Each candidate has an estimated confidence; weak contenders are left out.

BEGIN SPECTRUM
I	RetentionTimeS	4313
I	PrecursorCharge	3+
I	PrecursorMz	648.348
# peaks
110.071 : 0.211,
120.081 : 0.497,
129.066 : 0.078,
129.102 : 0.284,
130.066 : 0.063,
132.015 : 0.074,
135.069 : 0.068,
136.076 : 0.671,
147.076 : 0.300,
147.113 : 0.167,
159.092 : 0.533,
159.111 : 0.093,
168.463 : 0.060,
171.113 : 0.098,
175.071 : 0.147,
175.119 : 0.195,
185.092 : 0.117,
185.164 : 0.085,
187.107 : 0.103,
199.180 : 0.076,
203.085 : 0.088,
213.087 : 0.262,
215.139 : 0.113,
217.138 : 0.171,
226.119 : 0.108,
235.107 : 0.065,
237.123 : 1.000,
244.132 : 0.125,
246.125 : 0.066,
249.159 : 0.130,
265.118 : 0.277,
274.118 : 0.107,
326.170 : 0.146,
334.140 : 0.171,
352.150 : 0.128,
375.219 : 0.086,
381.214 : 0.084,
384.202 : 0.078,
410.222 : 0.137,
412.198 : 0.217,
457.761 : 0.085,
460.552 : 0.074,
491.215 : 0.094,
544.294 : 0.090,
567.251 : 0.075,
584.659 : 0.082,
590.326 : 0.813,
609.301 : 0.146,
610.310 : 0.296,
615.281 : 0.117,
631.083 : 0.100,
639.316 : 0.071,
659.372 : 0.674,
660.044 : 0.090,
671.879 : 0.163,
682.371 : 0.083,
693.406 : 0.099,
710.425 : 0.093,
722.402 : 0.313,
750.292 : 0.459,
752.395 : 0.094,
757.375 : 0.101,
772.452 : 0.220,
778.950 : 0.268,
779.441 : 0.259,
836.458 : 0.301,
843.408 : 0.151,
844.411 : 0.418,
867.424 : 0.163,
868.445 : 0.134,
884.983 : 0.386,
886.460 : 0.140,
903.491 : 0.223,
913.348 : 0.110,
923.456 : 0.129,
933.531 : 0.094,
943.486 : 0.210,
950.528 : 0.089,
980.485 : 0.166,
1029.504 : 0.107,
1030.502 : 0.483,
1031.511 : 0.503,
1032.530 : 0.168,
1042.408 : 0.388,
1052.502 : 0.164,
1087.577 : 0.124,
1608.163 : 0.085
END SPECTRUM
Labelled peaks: 175.119 y1 +R, 950.528 y7, 1087.577 y8 +H, 544.294 y8++, 671.879 y11++ +GVV, 722.402 y12++ +T, 778.950 y13++ +L, 836.458 y14++ +D, 884.983 y15++ +P, 590.326 y15+++, 175.071 b2 +SS, 757.375 b8, 410.222 y6-H2O++, 147.076 a2, 244.132 a3, 326.170 int PDL, 110.071 H immonium, 136.076 Y immonium
What it could be:
#1 SSPDLTGVVHIYEELKR | 0.99
PTMs: none | Calculated monoisotopic mass: 1942.0160 Da | Matched intensity: 27% | Backbone bonds with an ion: 9 of 16 | Species: Mus musculus | Observed mass: 1942.022 Da
Likely co-fragmented peptide: TYSVSFPMFSK, charge 2, m/z 647.31; its peaks: 147.113 y1, 265.118 b2, 352.150 b3, 381.214 y3, 843.408 y7, 1029.504 y9

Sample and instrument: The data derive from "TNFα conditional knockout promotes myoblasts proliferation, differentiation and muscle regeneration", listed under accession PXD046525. The sample was sourced from Mus musculus. Nuclear/cytoplasmic protein kit extraction, sonication, acetone precipitation, trypsin digestion, DTT/IAA; nanoLC (EASY-nLC 1200, 25 cm C18, 90 min gradient) on Orbitrap Exploris 480 with FAIMS (-45/-65 V), DDA top-25 HCD. Experimental condition: material: primary myoblasts; genotype: floxed control (Tnf flox); time: 2 days differentiation; extract: cytoplasmic protein fraction. Peptides were generated by digestion with trypsin. Instrument: Orbitrap Exploris 480; fragmentation: HCD.